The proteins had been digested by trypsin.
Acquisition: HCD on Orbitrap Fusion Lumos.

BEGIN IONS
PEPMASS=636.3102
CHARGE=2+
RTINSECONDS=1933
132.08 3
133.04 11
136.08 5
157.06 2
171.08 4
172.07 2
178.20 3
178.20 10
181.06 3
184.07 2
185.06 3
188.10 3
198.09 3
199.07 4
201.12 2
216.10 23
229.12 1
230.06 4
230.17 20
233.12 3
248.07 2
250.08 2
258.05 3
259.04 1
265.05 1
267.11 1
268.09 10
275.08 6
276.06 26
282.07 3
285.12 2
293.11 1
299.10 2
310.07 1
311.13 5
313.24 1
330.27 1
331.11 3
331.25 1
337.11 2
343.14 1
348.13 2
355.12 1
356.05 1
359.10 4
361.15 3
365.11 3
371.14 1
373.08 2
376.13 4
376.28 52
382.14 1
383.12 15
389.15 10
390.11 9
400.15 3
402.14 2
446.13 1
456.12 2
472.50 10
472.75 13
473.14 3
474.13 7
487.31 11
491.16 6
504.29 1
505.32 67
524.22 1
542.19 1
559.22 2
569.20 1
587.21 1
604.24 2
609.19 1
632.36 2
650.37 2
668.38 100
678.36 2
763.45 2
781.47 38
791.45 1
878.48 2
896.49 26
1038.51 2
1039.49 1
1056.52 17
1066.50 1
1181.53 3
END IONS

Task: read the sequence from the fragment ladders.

The neutral mass of the precursor (m/z 636.3102, 2+) is 1270.606 Da.

y series, C-terminal end first, starting from the mass of water plus a proton (19.018):
y1 376.28: +357.26 = K(+229.16)
y2 505.32: +129.04 = E
y3 668.38: +163.06 = Y
y4 781.47: +113.09 = L/I
y5 896.49: +115.02 = D
y6 1056.52: +160.03 = C(+57.02)
Step from the last y ion to MH+: 215.09 = a gap that may be N + T, or Q + S (this step gives no order)

b series, reading in from the N-terminus, initial value a proton (1.007):
b2 216.10: +215.09 = a gap that may be N + T, or Q + S (this step gives no order)
b3 376.13: +160.03 = C(+57.02)
b4 491.16: +115.03 = D
b5 604.24: +113.08 = L/I
From the final b ion to the whole peptide (MH+ minus water): 649.36 = an unread stretch

Together the steps give [215.09 Da]C(cam)DLYEK(tmt), with each open stretch written as its mass. I and L are not distinguished.

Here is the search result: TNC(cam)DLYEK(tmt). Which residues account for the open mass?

The gap of 215.09 is TN, calculated 215.091.
Calculated mass 1270.607 Da; observed 1270.606 Da.

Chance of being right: 99%
Labelled peaks: 133.04 is C(cam) immonium, 136.08 is Y immonium, 188.10 is a2, 198.09 is b2-H2O, 199.07 is b2-NH3, 201.12 is internal-DL-CO, 216.10 is b2, 229.12 is internal-DL, 230.17 is cleaved tag, 248.07 is internal-C(cam)D-CO, 275.08 is internal-NC(cam), 276.06 is internal-C(cam)D, 293.11 is internal-YE, 348.13 is a3, 359.10 is b3-NH3, 376.13 is b3, 376.28 is y1, 389.15 is internal-C(cam)DL, 390.11 is internal-NC(cam)D, 473.14 is b4-H2O, 474.13 is b4-NH3, 487.31 is y2-H2O, 491.16 is b4, 505.32 is y2, 587.21 is b5-NH3, 604.24 is b5, 650.37 is y3-H2O, 668.38 is y3, 763.45 is y4-H2O, 781.47 is y4, 878.48 is y5-H2O, 896.49 is y5, 1038.51 is y6-H2O, 1039.49 is y6-NH3, 1056.52 is y6